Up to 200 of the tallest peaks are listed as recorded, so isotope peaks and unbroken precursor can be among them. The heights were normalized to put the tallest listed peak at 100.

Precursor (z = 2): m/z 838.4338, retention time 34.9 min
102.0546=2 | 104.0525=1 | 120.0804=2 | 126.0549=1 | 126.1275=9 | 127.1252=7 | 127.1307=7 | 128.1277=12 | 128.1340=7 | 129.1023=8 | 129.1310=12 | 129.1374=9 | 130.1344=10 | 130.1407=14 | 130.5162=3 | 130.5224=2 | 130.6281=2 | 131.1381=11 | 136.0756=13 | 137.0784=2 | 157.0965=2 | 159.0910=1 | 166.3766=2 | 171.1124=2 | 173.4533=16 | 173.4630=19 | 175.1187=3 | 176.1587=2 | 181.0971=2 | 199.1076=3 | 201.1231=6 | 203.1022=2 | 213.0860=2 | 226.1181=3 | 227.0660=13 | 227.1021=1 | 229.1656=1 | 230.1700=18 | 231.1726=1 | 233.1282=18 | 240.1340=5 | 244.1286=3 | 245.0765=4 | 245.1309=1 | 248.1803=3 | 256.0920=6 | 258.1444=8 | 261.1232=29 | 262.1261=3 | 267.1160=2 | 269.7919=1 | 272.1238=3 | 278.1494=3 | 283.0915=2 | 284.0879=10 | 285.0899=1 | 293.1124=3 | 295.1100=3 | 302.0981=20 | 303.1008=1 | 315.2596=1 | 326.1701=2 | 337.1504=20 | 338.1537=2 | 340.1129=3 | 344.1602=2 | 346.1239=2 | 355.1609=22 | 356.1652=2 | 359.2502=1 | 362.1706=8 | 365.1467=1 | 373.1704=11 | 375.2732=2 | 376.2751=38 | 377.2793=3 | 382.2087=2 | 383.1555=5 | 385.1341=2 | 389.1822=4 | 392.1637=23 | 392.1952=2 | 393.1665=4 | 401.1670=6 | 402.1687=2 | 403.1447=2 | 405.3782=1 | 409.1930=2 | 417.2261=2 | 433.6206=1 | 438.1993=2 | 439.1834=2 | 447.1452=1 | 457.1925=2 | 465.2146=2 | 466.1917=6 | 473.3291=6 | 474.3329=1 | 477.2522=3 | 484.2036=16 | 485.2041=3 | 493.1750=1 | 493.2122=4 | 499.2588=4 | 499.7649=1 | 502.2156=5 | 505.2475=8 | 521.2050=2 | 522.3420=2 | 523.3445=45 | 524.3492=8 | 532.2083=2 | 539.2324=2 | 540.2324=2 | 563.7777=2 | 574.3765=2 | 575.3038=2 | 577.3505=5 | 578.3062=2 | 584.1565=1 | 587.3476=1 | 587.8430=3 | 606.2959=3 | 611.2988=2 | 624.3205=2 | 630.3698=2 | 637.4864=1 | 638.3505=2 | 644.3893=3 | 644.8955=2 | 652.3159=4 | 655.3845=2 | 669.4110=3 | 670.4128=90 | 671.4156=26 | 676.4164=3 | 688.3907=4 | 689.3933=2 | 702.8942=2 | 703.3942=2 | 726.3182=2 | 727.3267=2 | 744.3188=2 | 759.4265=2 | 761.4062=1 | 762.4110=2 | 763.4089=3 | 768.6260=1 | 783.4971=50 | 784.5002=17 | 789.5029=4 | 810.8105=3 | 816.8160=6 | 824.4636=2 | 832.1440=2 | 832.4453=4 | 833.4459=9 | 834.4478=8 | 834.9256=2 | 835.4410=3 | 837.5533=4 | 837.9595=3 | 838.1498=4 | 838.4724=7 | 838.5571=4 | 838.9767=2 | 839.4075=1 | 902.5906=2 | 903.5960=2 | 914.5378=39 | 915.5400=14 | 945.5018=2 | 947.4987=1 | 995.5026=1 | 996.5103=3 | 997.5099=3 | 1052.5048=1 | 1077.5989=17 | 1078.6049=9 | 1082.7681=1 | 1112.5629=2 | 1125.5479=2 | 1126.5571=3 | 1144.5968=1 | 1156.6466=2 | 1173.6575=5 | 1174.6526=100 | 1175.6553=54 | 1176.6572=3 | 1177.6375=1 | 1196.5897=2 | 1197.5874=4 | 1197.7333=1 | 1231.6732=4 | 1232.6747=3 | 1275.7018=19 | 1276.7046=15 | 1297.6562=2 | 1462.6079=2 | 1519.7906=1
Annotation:
376.2751 → y(1)
523.3445 → y(2)
670.4128 → y(3)
783.4971 → y(4)
914.5378 → y(5)
1077.5989 → y(6)
1174.6526 → y(7)
1275.7018 → y(8)
638.3505 → y(8)++
245.0765 → b(2)
302.0981 → b(3)
401.1670 → b(4)
502.2156 → b(5)
359.2502 → y(1)-NH3
227.0660 → b(2)-H2O
284.0879 → b(3)-H2O
383.1555 → b(4)-H2O
484.2036 → b(5)-H2O
744.3188 → b(7)-H2O
102.0546 → a(1)
373.1704 → a(4)
129.1023 → GV-CO internal
157.0965 → GV internal
171.1124 → TP-CO internal
181.0971 → TP-H2O internal
199.1076 → TP internal
201.1231 → VT internal
233.1282 → PY-CO internal
240.1340 → GVT-H2O internal
245.1309 → MI internal
258.1444 → GVT internal
261.1232 → PY internal
267.1160 → YM-CO internal
272.1238 → DGV internal
295.1100 → YM internal
344.1602 → TPY-H2O internal
362.1706 → TPY internal
392.1637 → PYM internal
493.2122 → TPYM internal
505.2475 → PYMI internal
652.3159 → PYMIF internal
104.0525 → Imm-M
120.0804 → Imm-F
136.0756 → Imm-Y
230.1700 → intact tag
126.1275 → tag reporter
127.1252 → tag reporter
127.1307 → tag reporter
128.1277 → tag reporter
128.1340 → tag reporter
129.1310 → tag reporter
129.1374 → tag reporter
130.1344 → tag reporter
130.1407 → tag reporter
131.1381 → tag reporter
137.0784 → Imm-Y M+1
231.1726 → intact tag M+1
262.1261 → PY internal M+1
285.0899 → b(3)-H2O M+1
303.1008 → b(3) M+1
377.2793 → y(1) M+1
393.1665 → PYM internal M+1
402.1687 → b(4) M+1
485.2041 → b(5)-H2O M+1
524.3492 → y(2) M+1
671.4156 → y(3) M+1
784.5002 → y(4) M+1
915.5400 → y(5) M+1
1078.6049 → y(6) M+1
1175.6553 → y(7) M+1
1176.6572 → y(7) M+2
1276.7046 → y(8) M+1
Shortlist:
1. EDGVTPYMIFFK[TMT6plex] [0.99]
Modifications: a TMT 6/10/11-plex tag on K12
Molecular formula: C77[13C]4H119N14[15N]O21S
Intensity explained: 71%
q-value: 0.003
Protein: Translationally-controlled tumor protein (TPT1, P13693)
Residues: 153-164
Protein's organism: Homo sapiens
Observed mass: 1674.853 Da
Residues whose order the peaks leave open: E1-D2

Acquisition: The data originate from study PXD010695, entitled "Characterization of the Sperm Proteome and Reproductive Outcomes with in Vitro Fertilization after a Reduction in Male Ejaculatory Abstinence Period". The sample was prepared from Homo sapiens. Recorded for this sample: material: sperm from semen; clinical group: normal. Peptides were generated by digestion with trypsin. Measured on Orbitrap Fusion (HCD).